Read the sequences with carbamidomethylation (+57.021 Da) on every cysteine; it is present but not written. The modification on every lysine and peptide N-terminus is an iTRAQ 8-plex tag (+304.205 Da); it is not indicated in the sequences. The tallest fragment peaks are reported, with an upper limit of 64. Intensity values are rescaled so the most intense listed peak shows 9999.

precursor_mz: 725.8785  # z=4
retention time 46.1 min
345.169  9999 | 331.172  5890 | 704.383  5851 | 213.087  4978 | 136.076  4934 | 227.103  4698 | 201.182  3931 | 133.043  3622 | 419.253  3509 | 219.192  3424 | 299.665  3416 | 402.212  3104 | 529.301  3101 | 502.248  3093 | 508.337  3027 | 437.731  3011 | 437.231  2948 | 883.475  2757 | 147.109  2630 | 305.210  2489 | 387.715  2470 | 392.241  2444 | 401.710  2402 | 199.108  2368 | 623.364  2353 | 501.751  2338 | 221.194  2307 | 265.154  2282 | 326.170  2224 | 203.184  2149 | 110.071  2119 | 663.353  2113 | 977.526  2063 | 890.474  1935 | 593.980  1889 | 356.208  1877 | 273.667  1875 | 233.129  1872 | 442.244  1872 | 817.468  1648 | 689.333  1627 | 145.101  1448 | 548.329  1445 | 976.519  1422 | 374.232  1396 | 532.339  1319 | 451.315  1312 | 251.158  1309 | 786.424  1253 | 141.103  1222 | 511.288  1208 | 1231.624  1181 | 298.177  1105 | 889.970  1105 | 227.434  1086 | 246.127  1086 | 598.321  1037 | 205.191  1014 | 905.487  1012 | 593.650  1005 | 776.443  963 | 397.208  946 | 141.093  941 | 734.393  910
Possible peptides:
- NIGDINQDGYPDIAVGAPYDGK (confidence 0.90)
Modifications: only the fixed ones | Theoretical neutral mass: 2899.4813 Da | Bonds covered: 10 of 21
What each peak is:
345.169  9999 = ? | 331.172  5890 = ? | 704.383  5851 = b4 | 213.087  4978 = ? | 136.076  4934 = Imm-Y | 227.103  4698 = ? | 201.182  3931 = ? | 133.043  3622 = ? | 419.253  3509 = b1 | 219.192  3424 = ? | 299.665  3416 = ? | 402.212  3104 = ? | 529.301  3101 = ? | 502.248  3093 = ? | 508.337  3027 = y2 | 437.731  3011 = ? | 437.231  2948 = ? | 883.475  2757 = y5 | 147.109  2630 = ? | 305.210  2489 = cleaved tag | 387.715  2470 = ? | 392.241  2444 = ? | 401.710  2402 = ? | 199.108  2368 = ? | 623.364  2353 = y3 | 501.751  2338 = ? | 221.194  2307 = ? | 265.154  2282 = ? | 326.170  2224 = PDI internal | 203.184  2149 = ? | 110.071  2119 = ? | 663.353  2113 = ? | 977.526  2063 = ? | 890.474  1935 = ? | 593.980  1889 = ? | 356.208  1877 = ? | 273.667  1875 = ? | 233.129  1872 = ? | 442.244  1872 = y5^2 | 817.468  1648 = b5 | 689.333  1627 = ? | 145.101  1448 = ? | 548.329  1445 = ? | 976.519  1422 = ? | 374.232  1396 = ? | 532.339  1319 = b2 | 451.315  1312 = y1 | 251.158  1309 = ? | 786.424  1253 = y4 | 141.103  1222 = ? | 511.288  1208 = ? | 1231.624  1181 = b9 | 298.177  1105 = ? | 889.970  1105 = ? | 227.434  1086 = ? | 246.127  1086 = ? | 598.321  1037 = ? | 205.191  1014 = ? | 905.487  1012 = ? | 593.650  1005 = ? | 776.443  963 = ? | 397.208  946 = PDIA internal | 141.093  941 = ? | 734.393  910 = ?

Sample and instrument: The sample derives from Capra hircus. Sample details: strain: Anhui white goat; material: ovary; itraq mix: prepubertal and pubertal ovaries. The enzyme used for digestion was trypsin. Recorded on Q Exactive HF.